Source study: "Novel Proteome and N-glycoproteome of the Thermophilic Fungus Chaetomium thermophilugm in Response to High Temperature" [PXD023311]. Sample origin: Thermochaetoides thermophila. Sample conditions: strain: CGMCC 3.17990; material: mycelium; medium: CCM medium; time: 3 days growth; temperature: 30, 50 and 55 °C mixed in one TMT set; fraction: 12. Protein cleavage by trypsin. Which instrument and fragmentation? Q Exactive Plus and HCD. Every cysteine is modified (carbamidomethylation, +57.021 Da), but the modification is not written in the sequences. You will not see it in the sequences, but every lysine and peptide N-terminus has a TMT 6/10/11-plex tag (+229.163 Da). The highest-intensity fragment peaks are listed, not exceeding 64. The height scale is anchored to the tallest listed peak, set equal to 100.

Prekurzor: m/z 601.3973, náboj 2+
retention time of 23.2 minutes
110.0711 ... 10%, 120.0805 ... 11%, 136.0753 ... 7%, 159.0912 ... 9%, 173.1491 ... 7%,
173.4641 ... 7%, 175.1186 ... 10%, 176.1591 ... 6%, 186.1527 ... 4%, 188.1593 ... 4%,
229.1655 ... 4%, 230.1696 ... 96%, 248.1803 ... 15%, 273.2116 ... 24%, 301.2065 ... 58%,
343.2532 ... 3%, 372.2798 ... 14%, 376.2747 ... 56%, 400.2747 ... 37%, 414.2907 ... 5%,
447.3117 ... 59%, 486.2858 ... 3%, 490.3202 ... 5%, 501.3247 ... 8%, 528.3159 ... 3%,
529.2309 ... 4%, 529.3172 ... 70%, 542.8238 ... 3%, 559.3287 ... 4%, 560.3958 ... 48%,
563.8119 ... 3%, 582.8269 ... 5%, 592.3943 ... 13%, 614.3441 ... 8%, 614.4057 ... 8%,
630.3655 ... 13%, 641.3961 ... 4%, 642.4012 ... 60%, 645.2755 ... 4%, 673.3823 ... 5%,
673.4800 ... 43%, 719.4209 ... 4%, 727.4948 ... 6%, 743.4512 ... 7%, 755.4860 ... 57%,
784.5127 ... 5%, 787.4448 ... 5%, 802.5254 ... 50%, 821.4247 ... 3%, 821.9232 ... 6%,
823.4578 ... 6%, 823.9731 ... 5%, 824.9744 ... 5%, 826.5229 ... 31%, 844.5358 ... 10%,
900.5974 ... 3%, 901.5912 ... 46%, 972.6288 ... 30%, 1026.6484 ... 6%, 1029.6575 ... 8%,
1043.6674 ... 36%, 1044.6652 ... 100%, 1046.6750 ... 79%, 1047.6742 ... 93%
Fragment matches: 376.2747 is y1 +K; 447.3117 is y2 +A; 560.3958 is y3 +L; 673.4800 is y4 +L; 802.5254 is y5 +E; 901.5912 is y6 +V; 301.2065 is b1 +A; 400.2747 is b2 +V; 529.3172 is b3 +E; 642.4012 is b4 +L; 755.4860 is b5 +L; 826.5229 is b6 +A; 784.5127 is y5-18; 273.2116 is a1; 372.2798 is a2; 501.3247 is a3; 614.4057 is a4; 727.4948 is a5; 592.3943 is p-18^2+; 230.1696 is cleaved tag
Peptide: AVELLAK - confident, 99%
Elemental formula: C50[13C]8H102N10[15N]2O14
Error: -3.9 ppm
Intensity explained: 58%
Bond coverage: 6 of 6
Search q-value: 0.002
Source protein: RNA splicing factor PRP9-like protein (CTHT_0027610, G0S767)